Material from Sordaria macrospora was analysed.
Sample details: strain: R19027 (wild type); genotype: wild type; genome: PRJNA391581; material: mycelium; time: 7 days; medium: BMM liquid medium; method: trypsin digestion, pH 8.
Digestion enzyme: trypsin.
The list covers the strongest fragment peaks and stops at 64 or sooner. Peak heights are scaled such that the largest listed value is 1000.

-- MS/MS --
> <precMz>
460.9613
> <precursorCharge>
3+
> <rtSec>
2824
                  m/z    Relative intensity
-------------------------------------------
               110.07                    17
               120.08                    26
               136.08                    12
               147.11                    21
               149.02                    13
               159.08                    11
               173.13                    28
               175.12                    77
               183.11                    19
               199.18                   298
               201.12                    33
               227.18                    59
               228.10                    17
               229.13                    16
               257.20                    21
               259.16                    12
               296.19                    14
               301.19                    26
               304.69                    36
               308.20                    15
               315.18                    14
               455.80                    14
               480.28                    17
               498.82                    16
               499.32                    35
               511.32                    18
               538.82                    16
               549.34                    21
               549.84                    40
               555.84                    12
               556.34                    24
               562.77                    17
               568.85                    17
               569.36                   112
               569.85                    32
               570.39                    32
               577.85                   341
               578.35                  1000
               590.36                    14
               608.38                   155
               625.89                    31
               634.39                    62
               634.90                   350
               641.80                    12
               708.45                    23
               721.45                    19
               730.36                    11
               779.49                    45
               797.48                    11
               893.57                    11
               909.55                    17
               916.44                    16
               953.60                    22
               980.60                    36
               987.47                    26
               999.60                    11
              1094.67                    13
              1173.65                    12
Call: LLGTSLARPIIAR
P(correct): 0.99
Calculated monoisotopic mass: 1379.8613 Da | Precursor mass error: +0.6 ppm | Explained intensity: 29% | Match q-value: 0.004 | From protein: Argininosuccinate synthase (SMACR_05724, A0A8S9A3T6) | Residues: 93-105 | Organism: Sordaria macrospora | Precursor neutral mass: 1379.862 Da | Cleavage: one end was not made by the enzyme | Order taken from the database: S5-P9, I10-A12
Fragment matches: 175.12: y1+, 199.18: a2+, 227.18: b2+, 229.13: y2-NH3+, 498.82: y9++, 549.34: y10++, 568.85: y11-H2O++, 577.85: y11++, 634.39: y12++, 708.45: y6-NH3+, 779.49: y7-NH3+, 909.55: b9+